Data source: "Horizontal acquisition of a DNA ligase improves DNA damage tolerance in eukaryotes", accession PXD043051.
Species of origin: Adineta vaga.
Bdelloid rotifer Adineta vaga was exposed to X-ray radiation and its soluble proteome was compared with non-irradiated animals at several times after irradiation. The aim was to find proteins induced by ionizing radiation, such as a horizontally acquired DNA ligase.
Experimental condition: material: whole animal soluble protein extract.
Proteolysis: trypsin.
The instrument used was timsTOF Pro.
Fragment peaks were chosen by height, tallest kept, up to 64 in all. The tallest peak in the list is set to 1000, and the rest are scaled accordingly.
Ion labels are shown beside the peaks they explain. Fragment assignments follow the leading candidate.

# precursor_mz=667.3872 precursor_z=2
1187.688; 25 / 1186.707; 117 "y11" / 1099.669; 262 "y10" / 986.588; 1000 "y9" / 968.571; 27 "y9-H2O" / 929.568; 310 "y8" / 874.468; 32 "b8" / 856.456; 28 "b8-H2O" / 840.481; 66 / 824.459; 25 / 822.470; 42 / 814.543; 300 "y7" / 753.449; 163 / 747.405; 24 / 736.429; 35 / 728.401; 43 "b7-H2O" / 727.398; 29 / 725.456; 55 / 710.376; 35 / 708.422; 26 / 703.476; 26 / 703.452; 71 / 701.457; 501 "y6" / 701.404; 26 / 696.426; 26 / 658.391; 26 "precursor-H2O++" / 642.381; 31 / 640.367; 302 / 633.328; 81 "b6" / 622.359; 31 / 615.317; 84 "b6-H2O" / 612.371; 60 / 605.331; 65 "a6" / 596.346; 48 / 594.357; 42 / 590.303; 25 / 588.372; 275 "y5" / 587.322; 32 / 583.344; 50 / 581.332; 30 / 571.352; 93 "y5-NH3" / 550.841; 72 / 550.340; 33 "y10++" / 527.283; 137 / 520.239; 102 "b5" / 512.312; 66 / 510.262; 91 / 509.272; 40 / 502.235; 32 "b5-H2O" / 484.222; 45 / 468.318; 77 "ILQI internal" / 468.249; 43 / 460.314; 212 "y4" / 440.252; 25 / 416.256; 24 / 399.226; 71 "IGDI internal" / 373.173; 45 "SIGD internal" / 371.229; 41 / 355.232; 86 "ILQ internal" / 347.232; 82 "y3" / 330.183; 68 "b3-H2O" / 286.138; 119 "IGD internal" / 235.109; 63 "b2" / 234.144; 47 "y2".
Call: FSIGDILQIISK
Conf.: firm, 99%
Mods: none; Chemical formula: C62H104N14O18; Precursor mass error: -4.1 ppm; Bond coverage: 10 of 11; Precursor neutral mass: 1332.760 Da; Order not shown by the fragments: S11-K12